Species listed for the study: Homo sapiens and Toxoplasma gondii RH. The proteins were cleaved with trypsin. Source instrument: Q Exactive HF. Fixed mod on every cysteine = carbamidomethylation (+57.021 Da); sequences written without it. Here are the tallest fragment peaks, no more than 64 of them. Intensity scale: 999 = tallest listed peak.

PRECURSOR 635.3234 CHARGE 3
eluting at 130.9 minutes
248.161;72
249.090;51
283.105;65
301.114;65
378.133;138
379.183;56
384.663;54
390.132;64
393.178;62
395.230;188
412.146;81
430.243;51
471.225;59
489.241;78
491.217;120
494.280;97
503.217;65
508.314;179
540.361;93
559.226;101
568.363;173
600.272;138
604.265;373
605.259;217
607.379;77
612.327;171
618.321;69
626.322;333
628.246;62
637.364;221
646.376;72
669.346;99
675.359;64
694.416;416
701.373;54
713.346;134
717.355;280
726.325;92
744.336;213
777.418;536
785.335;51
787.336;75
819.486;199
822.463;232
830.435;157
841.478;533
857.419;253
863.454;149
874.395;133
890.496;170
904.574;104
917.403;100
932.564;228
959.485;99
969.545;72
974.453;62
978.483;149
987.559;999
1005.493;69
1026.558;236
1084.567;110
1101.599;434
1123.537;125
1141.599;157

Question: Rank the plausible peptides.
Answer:
1) TM[Oxidation]EINPTNPIMEELKK | 99%

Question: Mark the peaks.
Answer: b2 249.090, b3 378.133, int. MEE 390.132, int. PIME 471.225, b4 491.217, y8++ 494.280, int. IMEE 503.217, int. PIMEE 600.272, b5 605.259, y5 646.376, y6 777.418, y7 890.496, b8 917.403, y8-H2O 969.545, y8 987.559, y9-NH3 1084.567, y9 1101.599
Likely interfering peptide: QDGQFSVLFTK (2+, m/z 635.33): y2 248.161, b3 301.114, y3 395.230, y4 508.314, y5 607.379, y6 694.416, y7 841.478, y9 1026.558, b10 1123.537